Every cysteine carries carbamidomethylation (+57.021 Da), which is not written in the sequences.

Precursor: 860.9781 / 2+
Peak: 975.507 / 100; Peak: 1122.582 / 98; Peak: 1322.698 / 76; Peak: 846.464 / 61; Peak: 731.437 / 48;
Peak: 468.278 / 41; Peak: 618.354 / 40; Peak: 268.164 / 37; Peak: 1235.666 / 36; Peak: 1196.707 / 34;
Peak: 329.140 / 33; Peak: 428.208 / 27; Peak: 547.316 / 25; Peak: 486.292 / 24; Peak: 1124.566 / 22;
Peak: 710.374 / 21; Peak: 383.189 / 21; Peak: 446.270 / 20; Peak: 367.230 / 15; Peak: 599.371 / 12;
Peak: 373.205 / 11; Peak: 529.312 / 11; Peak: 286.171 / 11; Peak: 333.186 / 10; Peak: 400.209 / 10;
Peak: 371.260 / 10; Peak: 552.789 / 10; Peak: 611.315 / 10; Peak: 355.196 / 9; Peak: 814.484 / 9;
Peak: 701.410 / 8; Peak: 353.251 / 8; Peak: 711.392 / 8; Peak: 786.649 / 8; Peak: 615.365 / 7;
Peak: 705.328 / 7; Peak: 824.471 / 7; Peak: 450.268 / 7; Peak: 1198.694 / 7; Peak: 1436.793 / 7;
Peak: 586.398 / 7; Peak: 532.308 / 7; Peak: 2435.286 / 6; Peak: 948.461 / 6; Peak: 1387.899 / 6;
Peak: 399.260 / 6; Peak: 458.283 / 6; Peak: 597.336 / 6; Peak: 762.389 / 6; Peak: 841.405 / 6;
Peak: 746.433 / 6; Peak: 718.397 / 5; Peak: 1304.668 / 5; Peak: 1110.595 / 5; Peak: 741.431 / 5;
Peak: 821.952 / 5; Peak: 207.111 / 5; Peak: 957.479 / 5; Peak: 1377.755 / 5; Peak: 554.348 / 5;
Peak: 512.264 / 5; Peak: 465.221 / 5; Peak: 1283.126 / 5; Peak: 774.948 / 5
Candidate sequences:
- LTAISLFEDLATLTGR - 99%
PTMs: none; Molecular formula: C77H129N19O25; Mass error: +0.5 ppm; Share of listed intensity explained: 63%; Cleavages seen: 11 of 15; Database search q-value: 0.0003; Species: Mus musculus; Neutral mass: 1719.942 Da; Residues the ladder does not order: L1-A3, T14-R16
Marked peaks: 268.164 is b3-H2O, 286.171 is b3, 333.186 is y3, 373.205 is int TAIS, 399.260 is b4, 446.270 is y4, 468.278 is b5-H2O, 486.292 is b5, 529.312 is y5-H2O, 547.316 is y5, 552.789 is y10-H2O²⁺, 599.371 is b6, 618.354 is y6, 718.397 is y13²⁺, 731.437 is y7, 746.433 is b7, 846.464 is y8, 975.507 is y9, 1122.582 is y10, 1235.666 is y11, 1304.668 is y12-H2O, 1322.698 is y12

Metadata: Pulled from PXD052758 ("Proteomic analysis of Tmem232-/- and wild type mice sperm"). Biological source: Mus musculus. Sample conditions: material: sperm from caudal epididymis; time: 8 weeks old; multiplexed genotypes: Tmem232 knockout and wild type. Proteins were subjected to digestion with trypsin. Measured on timsTOF Pro. The software merged each recognised isotope cluster into one peak at charge 1.